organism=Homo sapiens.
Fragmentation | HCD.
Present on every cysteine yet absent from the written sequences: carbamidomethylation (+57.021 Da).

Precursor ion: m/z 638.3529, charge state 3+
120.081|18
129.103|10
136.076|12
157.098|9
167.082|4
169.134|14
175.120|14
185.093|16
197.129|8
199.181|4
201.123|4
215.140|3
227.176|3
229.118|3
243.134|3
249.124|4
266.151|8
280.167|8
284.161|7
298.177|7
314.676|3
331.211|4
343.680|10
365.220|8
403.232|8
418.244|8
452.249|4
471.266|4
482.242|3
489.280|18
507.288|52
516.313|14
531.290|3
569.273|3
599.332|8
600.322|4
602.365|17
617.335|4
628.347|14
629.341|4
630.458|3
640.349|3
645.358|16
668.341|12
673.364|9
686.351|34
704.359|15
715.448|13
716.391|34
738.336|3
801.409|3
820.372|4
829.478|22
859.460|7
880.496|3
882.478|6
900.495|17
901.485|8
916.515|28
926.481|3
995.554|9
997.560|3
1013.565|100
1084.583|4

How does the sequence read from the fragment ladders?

The 3+ precursor at m/z 638.3529 corresponds to a neutral mass of 1912.037 Da.

y-ion ladder, read starting at the C-terminus, from H2O plus a proton (19.018):
y1 175.120: +156.102 = R
y3 403.232: +228.112 = possibly D + L/I, or E + V, or M + P (order not shown)
y4 516.313: +113.081 = L/I
y5 645.358: +129.045 = E
y6 716.391: +71.033 = A
y7 829.478: +113.087 = L/I
y8 916.515: +87.037 = S
y9 1013.565: +97.050 = P
Difference between MH+ and the last y ion: 899.48 = residues not identified by this step

The b-ion series, read from the N-terminus, with a start of 1.007 (one proton):
b2 197.129: +196.122 = possibly P + V (order not shown)
b3 284.161: +87.032 = S
b(n) 617.335: +333.174 = residues not identified by this step
b(n) 704.359: +87.024 = S
b(n) 801.409: +97.050 = P
b(n) 900.495: +99.086 = V
b(n) 1084.583: +184.088 = possibly P + S (order not shown)

These singly charged ions give only part of the sequence: [196.122 Da]S[333.174 Da]SPVPSLAEL[228.112 Da]R. Mass does not tell L from I, so L stands for either.

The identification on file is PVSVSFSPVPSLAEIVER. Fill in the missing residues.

Gap 196.122 -> PV (196.121)
Gap 333.174 -> VSF (333.169)
Gap 228.112 -> VE (228.111)
The whole peptide comes to 1912.031 Da, against 1912.037 measured.

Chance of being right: 99%
Marked peaks: y9 at 1013.565 | y9(2+) at 507.288 | b7-H2O at 686.351 | y6 at 716.391 | y8 at 916.515 | y7 at 829.478 | immonium F at 120.081 | b9 at 900.495 | y5 at 645.358 | int SP at 185.093 | b7 at 704.359 | y4 at 516.313 | a2 at 169.134 | y1 at 175.120 | y9-H2O at 995.554 | int SP-CO at 157.098 | b2 at 197.129 | b3-H2O at 266.151 | int PSL-H2O at 280.167 | b4-H2O at 365.220 | y3 at 403.232 | int PSL at 298.177 | b3 at 284.161 | b9-H2O at 882.478 | b11 at 1084.583 | b6 at 617.335 | int SL at 201.123 | int SP-H2O at 167.082 | b5-H2O at 452.249 | b8 at 801.409 | int EI-CO at 215.140 | int VE at 229.118 | int EI at 243.134 | y12-NH3(2+) at 640.349